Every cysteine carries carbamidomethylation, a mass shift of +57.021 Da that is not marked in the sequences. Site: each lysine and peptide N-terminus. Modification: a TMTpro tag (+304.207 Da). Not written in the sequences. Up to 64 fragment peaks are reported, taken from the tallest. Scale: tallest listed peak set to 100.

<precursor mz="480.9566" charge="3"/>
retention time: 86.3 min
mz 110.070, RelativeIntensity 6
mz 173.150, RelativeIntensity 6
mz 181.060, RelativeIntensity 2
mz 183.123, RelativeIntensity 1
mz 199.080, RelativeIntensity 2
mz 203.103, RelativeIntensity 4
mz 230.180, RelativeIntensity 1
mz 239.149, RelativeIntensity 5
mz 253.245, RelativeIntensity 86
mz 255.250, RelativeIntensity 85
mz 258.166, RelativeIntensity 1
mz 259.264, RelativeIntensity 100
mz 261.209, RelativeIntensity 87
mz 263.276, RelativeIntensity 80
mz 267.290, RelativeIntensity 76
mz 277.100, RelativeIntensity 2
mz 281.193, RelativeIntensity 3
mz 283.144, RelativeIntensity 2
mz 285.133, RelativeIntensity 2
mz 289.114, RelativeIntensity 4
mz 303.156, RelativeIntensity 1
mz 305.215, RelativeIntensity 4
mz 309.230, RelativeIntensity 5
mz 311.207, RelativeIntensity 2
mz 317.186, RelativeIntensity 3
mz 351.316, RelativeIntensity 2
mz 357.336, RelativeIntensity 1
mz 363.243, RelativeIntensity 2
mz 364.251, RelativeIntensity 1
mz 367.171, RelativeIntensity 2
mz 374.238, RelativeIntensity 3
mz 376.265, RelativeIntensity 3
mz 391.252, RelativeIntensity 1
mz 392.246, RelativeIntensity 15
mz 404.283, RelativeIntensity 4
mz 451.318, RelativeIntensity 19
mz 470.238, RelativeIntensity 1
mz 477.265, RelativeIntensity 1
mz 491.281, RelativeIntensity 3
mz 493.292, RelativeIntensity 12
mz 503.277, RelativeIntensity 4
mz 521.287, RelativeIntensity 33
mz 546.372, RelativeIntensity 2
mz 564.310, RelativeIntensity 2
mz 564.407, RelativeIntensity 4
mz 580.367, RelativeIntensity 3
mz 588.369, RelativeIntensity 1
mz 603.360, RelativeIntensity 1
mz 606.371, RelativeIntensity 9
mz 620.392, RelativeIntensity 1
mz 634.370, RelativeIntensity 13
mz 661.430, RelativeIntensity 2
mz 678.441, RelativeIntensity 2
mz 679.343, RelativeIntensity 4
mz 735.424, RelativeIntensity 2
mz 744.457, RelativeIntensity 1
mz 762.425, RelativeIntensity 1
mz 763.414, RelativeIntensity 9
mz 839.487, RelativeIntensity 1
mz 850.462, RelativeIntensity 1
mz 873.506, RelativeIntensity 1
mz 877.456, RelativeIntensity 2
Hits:
#1 SELENIK, probability 99%
Chemical formula: C51[13C]14H111N11[15N]4O20 | Theoretical neutral mass: 1439.8481 Da | Intensity explained: 17% | Bonds covered: 6 of 6 | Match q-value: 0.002 | Protein: Sphingosine-1-phosphate lyase 1 (Sgpl1, A0A9J7F126) | Organism: Cricetulus griseus | Measured neutral mass: 1439.848 Da
Peak annotations:
305.215	cleaved tag
364.251	a1
392.246	b1
451.318	y1
493.292	a2
503.277	b2-H2O
521.287	b2
564.407	y2
606.371	a3
634.370	b3
678.441	y3
763.414	b4
877.456	b5

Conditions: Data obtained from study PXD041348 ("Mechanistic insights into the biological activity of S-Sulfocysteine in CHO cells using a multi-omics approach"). Sample from Cricetulus griseus. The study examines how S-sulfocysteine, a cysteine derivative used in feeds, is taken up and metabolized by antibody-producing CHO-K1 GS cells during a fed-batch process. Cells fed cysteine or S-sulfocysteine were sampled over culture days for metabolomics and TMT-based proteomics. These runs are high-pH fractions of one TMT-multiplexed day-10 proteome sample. The sample: run type: fraction series; strain: CHO-K1 GS; material: cells; extract: tryptic peptides, high pH reversed-phase fraction; fraction: fraction 2. Protease: trypsin. Analysis was carried out on timsTOF Pro.